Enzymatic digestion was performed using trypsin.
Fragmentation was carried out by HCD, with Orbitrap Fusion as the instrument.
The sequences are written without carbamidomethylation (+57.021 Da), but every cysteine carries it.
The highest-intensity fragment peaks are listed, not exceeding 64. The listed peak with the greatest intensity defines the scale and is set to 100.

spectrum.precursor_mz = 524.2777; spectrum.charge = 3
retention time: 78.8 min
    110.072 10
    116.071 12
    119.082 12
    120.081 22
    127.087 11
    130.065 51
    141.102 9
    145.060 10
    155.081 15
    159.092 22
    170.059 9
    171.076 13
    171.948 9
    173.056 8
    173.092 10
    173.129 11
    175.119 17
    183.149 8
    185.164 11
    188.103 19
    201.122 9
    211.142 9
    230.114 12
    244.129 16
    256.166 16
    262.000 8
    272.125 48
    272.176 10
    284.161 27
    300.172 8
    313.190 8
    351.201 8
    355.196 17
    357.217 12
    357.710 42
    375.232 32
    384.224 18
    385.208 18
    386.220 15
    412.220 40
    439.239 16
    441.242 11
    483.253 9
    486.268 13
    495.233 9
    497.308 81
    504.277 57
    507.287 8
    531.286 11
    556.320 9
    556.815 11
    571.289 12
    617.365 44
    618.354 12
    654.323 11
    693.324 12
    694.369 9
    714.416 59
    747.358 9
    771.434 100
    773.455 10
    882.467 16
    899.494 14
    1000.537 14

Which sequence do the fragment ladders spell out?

Taking the precursor at m/z 524.2777 with its charge of 3+, we get a neutral mass of 1569.811 Da.

Take water plus a proton (19.018) as the start and read the y series from the C-terminus:
y1 175.119: +156.101 = R
y3 375.232: +200.113 = tentatively L/I + S, or T + V, order unknown
y4 504.277: +129.045 = E
y5 617.365: +113.088 = L/I
y6 714.416: +97.051 = P
y7 771.434: +57.018 = G
y8 899.494: +128.060 = Q
y9 1000.537: +101.043 = T
Intact peptide (MH+) less the final y ion: 570.28 = an unread stretch

b series, reading in from the N-terminus, initial value a proton (1.007):
b2 173.056: +172.049 = tentatively D + G, order unknown
b3 272.125: +99.069 = V
b4 385.208: +113.083 = L/I
b5 571.289: +186.081 = W

What the steps support is [172.049]VLWTQGPLE[200.113]R; they leave the rest open. Each L may be isoleucine.

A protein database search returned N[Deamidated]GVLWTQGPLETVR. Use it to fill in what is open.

- N[Deamidated]G: calculated 172.048, observed 172.049
- TV: calculated 200.116, observed 200.113
The whole peptide comes to 1569.815 Da, against 1569.811 measured.

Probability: 0.98
Labelled peaks: 175.12 (y(1)), 375.23 (y(3)), 504.28 (y(4)), 617.37 (y(5)), 714.42 (y(6)), 357.71 (y(6) 2+), 771.43 (y(7)), 386.22 (y(7) 2+), 899.49 (y(8)), 1000.54 (y(9)), 173.06 (b(2)), 272.13 (b(3)), 385.21 (b(4)), 571.29 (b(5)), 486.27 (y(4)-H2O), 882.47 (y(8)-NH3), 441.24 (y(8)-H2O 2+), 654.32 (b(6)-H2O), 145.06 (a(2)), 244.13 (a(3)), 127.09 (internal GP-CO), 155.08 (internal GP), 173.13 (internal TV-CO), 183.15 (internal PL-CO), 201.12 (internal TV), 211.14 (internal PL), 230.11 (internal TQ), 272.18 (internal LW-CO), 300.17 (internal LW), 159.09 (immonium W)